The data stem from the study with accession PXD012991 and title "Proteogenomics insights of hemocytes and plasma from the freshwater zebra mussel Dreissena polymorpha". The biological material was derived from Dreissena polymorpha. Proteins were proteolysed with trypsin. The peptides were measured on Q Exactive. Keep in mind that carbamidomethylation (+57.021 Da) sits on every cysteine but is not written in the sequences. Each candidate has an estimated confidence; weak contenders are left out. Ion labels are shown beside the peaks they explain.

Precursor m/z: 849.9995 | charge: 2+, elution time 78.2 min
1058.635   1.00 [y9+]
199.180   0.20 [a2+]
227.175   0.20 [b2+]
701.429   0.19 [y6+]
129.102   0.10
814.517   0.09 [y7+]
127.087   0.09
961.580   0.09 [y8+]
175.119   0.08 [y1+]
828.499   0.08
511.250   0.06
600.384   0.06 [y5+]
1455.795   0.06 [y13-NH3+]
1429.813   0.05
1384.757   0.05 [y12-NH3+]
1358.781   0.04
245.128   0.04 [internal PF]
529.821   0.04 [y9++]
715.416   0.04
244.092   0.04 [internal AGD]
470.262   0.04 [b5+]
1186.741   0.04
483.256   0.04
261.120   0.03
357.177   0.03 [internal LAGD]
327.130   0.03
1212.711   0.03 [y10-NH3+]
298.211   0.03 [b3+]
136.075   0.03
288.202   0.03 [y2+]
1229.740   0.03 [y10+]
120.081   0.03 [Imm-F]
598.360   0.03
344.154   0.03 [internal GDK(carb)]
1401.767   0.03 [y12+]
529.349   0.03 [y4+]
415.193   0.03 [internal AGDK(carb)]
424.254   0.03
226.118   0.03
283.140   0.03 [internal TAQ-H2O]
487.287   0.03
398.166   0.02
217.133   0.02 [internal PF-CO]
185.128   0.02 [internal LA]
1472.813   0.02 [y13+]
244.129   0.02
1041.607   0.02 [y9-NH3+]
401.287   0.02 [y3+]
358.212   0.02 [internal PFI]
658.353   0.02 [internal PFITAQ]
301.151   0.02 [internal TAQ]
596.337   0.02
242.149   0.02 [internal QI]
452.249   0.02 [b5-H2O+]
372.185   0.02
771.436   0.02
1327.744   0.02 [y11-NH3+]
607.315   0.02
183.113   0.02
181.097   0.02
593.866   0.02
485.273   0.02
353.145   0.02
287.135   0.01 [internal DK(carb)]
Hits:
1. ILAGDK(carb)PFITAQILR, probability 0.90
Modified residues: carbamylation on K6 | Chemical formula: C78H131N21O21 | Monoisotopic mass: 1697.9828 Da | Share of listed intensity explained: 74% | Cleavages seen: 12 of 14 | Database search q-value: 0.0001 | Order not fixed by the main ion series: G4-D5